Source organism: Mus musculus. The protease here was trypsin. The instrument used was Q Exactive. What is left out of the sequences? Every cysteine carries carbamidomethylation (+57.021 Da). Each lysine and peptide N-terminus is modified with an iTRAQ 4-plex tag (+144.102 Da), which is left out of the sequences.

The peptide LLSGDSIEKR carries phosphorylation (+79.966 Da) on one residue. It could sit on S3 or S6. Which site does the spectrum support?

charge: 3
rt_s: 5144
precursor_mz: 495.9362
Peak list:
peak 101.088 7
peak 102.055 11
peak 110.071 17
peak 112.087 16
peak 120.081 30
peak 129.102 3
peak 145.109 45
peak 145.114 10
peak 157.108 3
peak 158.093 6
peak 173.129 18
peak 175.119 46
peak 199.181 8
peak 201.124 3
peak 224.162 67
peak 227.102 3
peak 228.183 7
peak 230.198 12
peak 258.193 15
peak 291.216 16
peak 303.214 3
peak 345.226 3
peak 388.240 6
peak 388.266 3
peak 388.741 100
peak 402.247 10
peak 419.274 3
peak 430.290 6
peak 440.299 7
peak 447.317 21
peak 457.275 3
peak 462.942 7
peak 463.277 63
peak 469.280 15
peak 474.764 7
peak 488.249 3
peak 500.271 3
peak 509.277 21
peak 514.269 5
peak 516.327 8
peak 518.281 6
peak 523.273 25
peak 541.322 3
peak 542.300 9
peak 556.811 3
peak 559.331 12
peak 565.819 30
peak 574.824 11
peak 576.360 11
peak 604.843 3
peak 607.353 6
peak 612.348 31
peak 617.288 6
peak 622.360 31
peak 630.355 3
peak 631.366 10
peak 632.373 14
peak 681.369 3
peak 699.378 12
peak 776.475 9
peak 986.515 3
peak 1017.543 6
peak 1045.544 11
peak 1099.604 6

Ion(s) y5++ at 388.741, y7++ at 474.764 and y5 at 776.475: match for S3, no match for S6. LLS(+79.97)GDSIEKR, modified at S3.

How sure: almost certain
Fragment matches:
175.12: y1
447.32: y2
224.16: y2++
576.36: y3
345.23: y4++
776.48: y5
388.74: y5++
474.76: y7++
258.19: b1
157.11: y1-H2O
158.09: y1-NH3
430.29: y2-NH3
559.33: y3-NH3
1017.54: y8-H3PO4
509.28: y8-H3PO4++
565.82: y9-H3PO4++
440.30: b3-H3PO4
612.35: b5-H3PO4
699.38: b6-H3PO4
607.35: b9-H3PO4++
230.20: a1
463.28: p-H3PO4+++
173.13: int. SI-CO
201.12: int. SI
402.25: int. EK
102.06: E immonium
112.09: R-NH3 immonium
145.11: intact tag